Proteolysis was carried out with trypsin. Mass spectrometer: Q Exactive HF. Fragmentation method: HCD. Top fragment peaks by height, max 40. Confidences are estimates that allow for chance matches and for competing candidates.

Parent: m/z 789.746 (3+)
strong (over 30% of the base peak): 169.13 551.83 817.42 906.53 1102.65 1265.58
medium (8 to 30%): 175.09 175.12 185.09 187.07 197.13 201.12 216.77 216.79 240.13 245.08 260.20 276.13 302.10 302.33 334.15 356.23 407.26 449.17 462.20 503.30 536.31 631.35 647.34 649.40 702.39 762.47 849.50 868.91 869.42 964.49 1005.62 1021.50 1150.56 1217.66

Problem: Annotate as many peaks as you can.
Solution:
ion	m/z
y2 +LK	260.20
y3 +F	407.26
y4 +E	536.31
y5 +I	649.40
y6 +I	762.47
y7 +S	849.50
y8 +G	906.53
y10 +PV	1102.65
y10(2+)	551.83
y11 +D	1217.66
b3 +KQV	356.23
b4 +F	503.30
b5 +Q	631.35
b6 +A	702.39
b7 +D	817.42
b8 +F	964.49
b9 +G	1021.50
b10 +E	1150.56
b11 +D	1265.58
b2-NH3	240.13
internal-PV-CO	169.13
internal-AD	187.07
internal-PV	197.13
internal-SI	201.12
internal-ED	245.08
internal-FQ	276.13
internal-GED	302.10
internal-DFGE	449.17
internal-FQAD	462.20

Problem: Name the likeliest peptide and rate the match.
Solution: KQVFQADFGEDPVGSIIEFLK (prob. 99%)

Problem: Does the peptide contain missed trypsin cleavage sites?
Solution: Missed cleavages: 1; C-terminal to K1.

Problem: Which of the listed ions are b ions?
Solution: b3, b4, b5, b6, b7, b8, b9, b10 and b11.